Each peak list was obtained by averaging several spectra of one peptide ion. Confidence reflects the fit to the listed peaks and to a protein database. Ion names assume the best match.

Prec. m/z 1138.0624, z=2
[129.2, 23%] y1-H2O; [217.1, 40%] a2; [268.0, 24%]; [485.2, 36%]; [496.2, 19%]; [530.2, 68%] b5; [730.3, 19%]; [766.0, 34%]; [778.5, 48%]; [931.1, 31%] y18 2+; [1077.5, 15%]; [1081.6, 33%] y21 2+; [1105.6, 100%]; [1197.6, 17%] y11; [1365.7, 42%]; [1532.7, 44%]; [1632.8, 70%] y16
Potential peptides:
1) IMGLDLPSGGHLTHGYYTASGK: 60%
2) something unlisted: 40%

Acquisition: The material is from Zea mays. Fragmented by HCD. Fragment tolerance: 0.5 m/z.